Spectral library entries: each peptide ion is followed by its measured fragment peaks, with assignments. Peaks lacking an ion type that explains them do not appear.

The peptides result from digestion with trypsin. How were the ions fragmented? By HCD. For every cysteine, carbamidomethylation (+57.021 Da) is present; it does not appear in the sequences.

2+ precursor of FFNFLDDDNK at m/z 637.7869
147.113	44	y1
261.155	54	y2
267.149	100	a2
295.147	21	b2
375.201	22	int NFL
409.186	21	b3
606.233	36	y5
719.321	37	y6
980.425	42	y8
Confidence: 0.99

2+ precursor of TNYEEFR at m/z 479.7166
102.055	13	imm E
120.081	34	imm F
136.075	100	imm Y
175.119	37	y1
198.087	14	b2-H2O
199.071	14	b2-NH3
216.097	59	b2
322.186	71	y2
451.228	58	y3
580.271	33	y4
743.336	100	y5
840.356	32	y6-NH3
857.381	18	y6
Confidence: 0.99

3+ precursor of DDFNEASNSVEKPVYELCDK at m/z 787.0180
203.066	25	a2
231.060	37	b2
244.092	17	int NE
262.144	13	y2
422.172	34	y3
535.257	25	y4
664.294	13	y5
827.360	36	y6
834.408	37	y14(2+)
869.926	22	y15(2+)
870.421	27	y15(2+) 13C
934.438	19	y16(2+)
982.952	14	y17-NH3(2+)
991.460	22	y17(2+)
1023.483	100	y8
1151.577	14	y9
1280.611	24	y10
Confidence: 0.99

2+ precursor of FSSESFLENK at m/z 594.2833
129.102	61	y1-H2O
130.086	18	y1-NH3
147.113	28	y1
207.112	100	a2
217.099	14	b2-H2O
235.108	22	b2
261.156	47	y2
390.199	16	y3
433.169	13	b4-H2O
468.228	10	y8-H2O(2+)
503.285	25	y4
737.384	34	y6
953.459	59	y8
1040.482	35	y9
Confidence: 0.99